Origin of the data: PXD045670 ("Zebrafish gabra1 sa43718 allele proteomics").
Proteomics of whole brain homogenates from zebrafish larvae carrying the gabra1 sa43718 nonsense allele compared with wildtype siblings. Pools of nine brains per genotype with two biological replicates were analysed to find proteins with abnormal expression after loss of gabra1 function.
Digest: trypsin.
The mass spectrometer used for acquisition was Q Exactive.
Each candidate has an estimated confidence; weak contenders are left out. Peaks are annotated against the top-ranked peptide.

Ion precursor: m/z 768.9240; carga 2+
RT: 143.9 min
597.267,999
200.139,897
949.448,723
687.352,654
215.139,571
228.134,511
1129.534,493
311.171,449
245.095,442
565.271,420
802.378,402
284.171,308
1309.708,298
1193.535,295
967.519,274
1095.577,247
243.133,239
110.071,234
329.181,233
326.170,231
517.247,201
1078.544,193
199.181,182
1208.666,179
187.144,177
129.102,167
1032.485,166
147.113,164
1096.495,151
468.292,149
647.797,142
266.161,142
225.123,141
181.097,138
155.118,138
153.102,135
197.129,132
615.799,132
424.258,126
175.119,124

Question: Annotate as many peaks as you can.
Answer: 110.071 = imm H | 129.102 = y1-H2O | 147.113 = y1 | 187.144 = int(IT-CO) | 197.129 = int(IT-H2O) | 200.139 = a2 | 215.139 = int(IT) | 225.123 = int(IE-H2O) | 228.134 = b2 | 243.133 = int(IE) | 266.161 = y2-H2O | 284.171 = y2 | 311.171 = b3-H2O | 329.181 = b3 | 424.258 = b4-H2O | 468.292 = y4 | 687.352 = b12-NH3++ | 967.519 = y8 | 1078.544 = y9-NH3 | 1095.577 = y9 | 1208.666 = y10 | 1309.708 = y11

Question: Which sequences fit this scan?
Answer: {"NITLQEQIEAIHK": "near certain"}

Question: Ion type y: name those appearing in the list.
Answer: y1, y2, y4, y8, y9, y10 and y11.

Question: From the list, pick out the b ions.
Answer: b2 and b3.

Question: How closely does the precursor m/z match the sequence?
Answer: Expected m/z 768.9227; deviation +1.7 ppm.

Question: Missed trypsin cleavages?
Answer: Missed sites: 0.